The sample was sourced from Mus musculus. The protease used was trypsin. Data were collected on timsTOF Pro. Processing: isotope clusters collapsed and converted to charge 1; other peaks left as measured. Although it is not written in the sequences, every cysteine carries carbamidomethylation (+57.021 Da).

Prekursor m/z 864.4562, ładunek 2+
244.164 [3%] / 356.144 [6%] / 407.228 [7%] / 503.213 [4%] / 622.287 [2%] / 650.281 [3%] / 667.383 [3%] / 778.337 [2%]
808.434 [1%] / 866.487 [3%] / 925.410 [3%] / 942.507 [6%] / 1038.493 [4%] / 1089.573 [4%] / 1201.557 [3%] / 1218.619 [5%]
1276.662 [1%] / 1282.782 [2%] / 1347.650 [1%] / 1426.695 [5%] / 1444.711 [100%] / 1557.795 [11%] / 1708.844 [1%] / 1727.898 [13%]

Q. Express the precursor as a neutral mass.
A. A neutral mass of 1726.898 Da follows from (m/z − 1.00728) × 2.

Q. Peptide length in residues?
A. 14 amino acid residues.

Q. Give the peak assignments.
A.
244.164 y2 +PK
407.228 y3 +Y
667.383 y5 +FL
942.507 y7 +FQ
1089.573 y8 +F
1218.619 y9 +E
1347.650 y10 +E
1444.711 y11 +P
1557.795 y12 +I
1426.695 y11-H2O
1727.898 parent
356.144 int(PEE)
503.213 int(PEEF)
650.281 int(PEEFF)
778.337 int(PEEFFQ)

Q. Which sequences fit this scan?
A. GLIPEEFFQFLYPK
Certainty: 0.99

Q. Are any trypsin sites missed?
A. No site was missed.

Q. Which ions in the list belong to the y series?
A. y2, y3, y5, y7, y8, y9, y10, y11 and y12.

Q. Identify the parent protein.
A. ATP synthase peripheral stalk subunit b, mitochondrial (Atp5pb, Q9CQQ7), residues 57 to 70.